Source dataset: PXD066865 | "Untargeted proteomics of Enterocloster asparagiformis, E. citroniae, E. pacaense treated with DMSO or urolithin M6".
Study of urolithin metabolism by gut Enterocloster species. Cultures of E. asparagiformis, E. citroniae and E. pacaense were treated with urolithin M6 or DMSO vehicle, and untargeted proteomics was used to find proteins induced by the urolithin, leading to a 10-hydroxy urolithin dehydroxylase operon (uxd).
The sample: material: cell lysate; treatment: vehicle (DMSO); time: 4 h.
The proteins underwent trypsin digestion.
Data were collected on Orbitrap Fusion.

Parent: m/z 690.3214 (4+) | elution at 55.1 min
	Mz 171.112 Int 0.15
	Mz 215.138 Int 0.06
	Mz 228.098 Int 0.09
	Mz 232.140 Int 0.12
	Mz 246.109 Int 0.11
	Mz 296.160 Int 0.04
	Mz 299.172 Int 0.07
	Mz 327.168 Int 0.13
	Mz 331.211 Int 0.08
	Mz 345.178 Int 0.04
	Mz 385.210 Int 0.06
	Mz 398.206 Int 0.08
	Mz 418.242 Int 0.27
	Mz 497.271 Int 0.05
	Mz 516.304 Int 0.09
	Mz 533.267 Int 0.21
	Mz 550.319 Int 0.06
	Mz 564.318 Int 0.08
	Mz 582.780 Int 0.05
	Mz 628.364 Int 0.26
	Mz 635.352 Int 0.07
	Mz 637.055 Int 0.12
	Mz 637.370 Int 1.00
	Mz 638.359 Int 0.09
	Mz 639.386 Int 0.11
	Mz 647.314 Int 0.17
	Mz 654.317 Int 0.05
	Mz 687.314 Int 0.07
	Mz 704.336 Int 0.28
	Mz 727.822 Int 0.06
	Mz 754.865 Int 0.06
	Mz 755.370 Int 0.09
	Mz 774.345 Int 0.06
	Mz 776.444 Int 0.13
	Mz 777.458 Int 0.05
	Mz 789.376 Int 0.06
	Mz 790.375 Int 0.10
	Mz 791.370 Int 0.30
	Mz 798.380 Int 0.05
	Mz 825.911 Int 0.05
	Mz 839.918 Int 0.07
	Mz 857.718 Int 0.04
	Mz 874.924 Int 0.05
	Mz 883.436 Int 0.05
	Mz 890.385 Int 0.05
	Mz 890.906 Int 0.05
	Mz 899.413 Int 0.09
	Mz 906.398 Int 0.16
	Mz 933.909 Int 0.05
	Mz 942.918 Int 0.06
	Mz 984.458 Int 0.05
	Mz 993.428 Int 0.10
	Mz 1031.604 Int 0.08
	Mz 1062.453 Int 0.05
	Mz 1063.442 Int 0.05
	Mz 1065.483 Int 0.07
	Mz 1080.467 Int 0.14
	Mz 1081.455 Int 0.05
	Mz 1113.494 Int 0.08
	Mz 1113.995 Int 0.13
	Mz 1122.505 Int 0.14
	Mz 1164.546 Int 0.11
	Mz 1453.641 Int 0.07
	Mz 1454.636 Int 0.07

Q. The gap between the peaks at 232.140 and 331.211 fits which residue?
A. It works out to 99.071, which fits valine (V) (residue mass 99.068).

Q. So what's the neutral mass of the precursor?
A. (m/z − 1.00728) × 4 = 2757.256 Da.

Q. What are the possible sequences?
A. AVSGTVPVYHHTGSEGVSSDSGNDSVGR
Match confidence: 99%
Close rivals: none found

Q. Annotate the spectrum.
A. 171.11 (b2), 228.10 (int(SGT-18)), 232.14 (y2), 246.11 (int(SGT)), 331.21 (y3), 345.18 (int(VSGT)), 398.21 (b5-18), 418.24 (y4), 497.27 (b6-18), 533.27 (y5), 647.31 (y6), 687.31 (y7-17), 704.34 (y7), 774.35 (y8-17), 790.38 (b16^2), 791.37 (y8), 839.92 (b17^2), 883.44 (b18^2), 906.40 (y9), 933.91 (y19-18^2), 942.92 (y19^2), 984.46 (b20^2), 993.43 (y10), 1062.45 (y11-18), 1063.44 (y11-17), 1080.47 (y11), 1113.49 (b23^2), 1114.00 (y22-17^2), 1122.51 (y22^2)

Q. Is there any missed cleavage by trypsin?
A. No missed sites.